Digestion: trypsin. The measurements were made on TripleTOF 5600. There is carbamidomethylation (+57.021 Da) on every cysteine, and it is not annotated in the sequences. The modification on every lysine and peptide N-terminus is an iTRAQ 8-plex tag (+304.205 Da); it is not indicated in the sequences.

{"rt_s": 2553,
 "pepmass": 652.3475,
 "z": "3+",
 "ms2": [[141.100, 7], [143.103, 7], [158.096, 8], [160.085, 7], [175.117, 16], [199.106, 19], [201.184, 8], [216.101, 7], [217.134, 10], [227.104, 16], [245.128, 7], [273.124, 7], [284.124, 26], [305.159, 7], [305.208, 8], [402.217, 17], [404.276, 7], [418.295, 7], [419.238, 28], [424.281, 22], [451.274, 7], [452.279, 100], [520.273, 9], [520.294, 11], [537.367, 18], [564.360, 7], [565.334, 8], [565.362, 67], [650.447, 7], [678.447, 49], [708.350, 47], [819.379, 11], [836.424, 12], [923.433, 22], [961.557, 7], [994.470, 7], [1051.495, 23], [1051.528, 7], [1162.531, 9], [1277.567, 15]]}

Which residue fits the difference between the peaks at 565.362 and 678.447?
Observed 113.085, residue mass 113.084, matched to leucine or isoleucine (L/I).

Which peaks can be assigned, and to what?
175.117 [y1+], 419.238 [y3+], 520.294 [y4+], 708.350 [y6+], 923.433 [y8+], 994.470 [y9+], 1051.495 [y10+], 1277.567 [y12+], 452.279 [b1+], 565.362 [b2+], 678.447 [b3+], 961.557 [b6+], 305.159 [y2-NH3+], 402.217 [y3-NH3+], 819.379 [y7-NH3+], 1162.531 [y11-H2O+], 424.281 [a1+], 537.367 [a2+], 650.447 [a3+], 199.106 [int. TP], 217.134 [int. PF-CO], 227.104 [int. PE], 245.128 [int. PF], 284.124 [int. PEG]

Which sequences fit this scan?
1. FILPEGASQGMTPFR (confidence 99%)

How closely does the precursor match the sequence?
Calculated m/z: 652.3503; error: -4.2 ppm.

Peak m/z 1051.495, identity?
What appears at m/z 1051.495 is y10+, namely the last 10 residues (GASQGMTPFR), charge 1+.

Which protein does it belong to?
Microtubule-actin cross-linking factor 1, isoforms 6/7 (Macf1, Q69ZZ9), residues 3119 to 3133.